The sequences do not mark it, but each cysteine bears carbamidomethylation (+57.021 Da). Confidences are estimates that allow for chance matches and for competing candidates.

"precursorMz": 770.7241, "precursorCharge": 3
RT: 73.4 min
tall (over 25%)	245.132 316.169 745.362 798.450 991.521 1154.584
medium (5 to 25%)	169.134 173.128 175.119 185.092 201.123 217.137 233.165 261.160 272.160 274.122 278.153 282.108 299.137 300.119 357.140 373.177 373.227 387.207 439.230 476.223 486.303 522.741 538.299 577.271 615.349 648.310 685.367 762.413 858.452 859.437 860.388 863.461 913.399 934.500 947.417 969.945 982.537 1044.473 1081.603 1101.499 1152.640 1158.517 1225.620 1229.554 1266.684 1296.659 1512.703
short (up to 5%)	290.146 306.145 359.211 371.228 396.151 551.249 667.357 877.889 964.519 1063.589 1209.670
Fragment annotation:
175.12: y1 +R
290.15: y2 +D
476.22: y3 +W
577.27: y4 +T
648.31: y5 +A
745.36: y6 +P
860.39: y7 +D
947.42: y8 +S
1044.47: y9 +P
522.74: y9²⁺
1101.50: y10 +G
551.25: y10²⁺
1158.52: y11 +G
1229.55: y12 +A
1512.70: y15 +PSV
261.16: b2 +LF
685.37: b6
798.45: b7 +L
982.54: b9 +PS
1081.60: b10 +V
1152.64: b11 +A
1209.67: b12 +G
1266.68: b13 +G
667.36: b6-H2O
964.52: b9-H2O
1063.59: b10-H2O
233.17: a2
185.09: PS internal
282.11: PSD-H2O internal
299.14: GGPS internal
300.12: PSD internal
357.14: GPSD internal
439.23: STHL internal
Best candidate: LFVSTHLPSVAGGPSDPATWDR [99%]
Calculated mass: 2309.1440 Da | Error: +2.8 ppm | Intensity explained: 50% | Cleavages seen: 16 of 21 | Organism: Myxococcus xanthus | Measured neutral mass: 2309.150 Da | Stretches of unproven order: L1-F2, V3-H6, P8-S9
Probable second peptide in the scan: LMAAYGATFELTPR (2+), giving b2 245.13, b3 316.17, b4 387.21, y4 486.30, y5 615.35, y6 762.41, y7 863.46, y8 934.50, y9 991.52, y10 1154.58, y11 1225.62, y12 1296.66

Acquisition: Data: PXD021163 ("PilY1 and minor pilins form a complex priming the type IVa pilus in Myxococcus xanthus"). Origin (species): Myxococcus xanthus DK 1622. Enzymatic digestion was performed using trypsin. The experiment used Q Exactive as its mass spectrometer.